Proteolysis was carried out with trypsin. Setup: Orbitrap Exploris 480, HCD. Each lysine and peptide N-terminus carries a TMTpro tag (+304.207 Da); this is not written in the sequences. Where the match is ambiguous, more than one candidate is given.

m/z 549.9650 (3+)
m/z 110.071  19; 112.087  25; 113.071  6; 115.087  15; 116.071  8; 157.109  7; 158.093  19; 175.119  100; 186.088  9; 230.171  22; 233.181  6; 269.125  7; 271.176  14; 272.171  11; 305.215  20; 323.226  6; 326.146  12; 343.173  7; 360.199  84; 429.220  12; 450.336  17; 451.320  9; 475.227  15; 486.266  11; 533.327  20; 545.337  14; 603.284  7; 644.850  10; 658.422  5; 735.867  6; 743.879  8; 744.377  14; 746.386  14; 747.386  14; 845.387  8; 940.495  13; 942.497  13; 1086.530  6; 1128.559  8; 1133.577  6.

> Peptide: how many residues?
It contains 11 residues.

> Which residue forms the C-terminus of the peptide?
Arginine (R).

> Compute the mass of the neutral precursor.
That works out to 1646.873 Da: (m/z − 1.00728) × 3.

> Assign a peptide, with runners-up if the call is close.
TRLQNQQN[Deamidated]GQR [very strong]

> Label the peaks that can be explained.
y1 175.12
y3 360.20
imm. R-NH3 112.09
whole tag 305.22
y1-NH3 158.09
y4 475.23
b2-NH3 545.34
b8^2 644.85
internal GQ 186.09
y7 845.39
y3-NH3 343.17
y5 603.28
y1-H2O 157.11
y9 1086.53
b3-NH3 658.42

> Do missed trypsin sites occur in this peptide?
Total missed: 1 (after R2).

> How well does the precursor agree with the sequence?
The theoretical m/z is 549.9664, which gives an error of -2.5 ppm.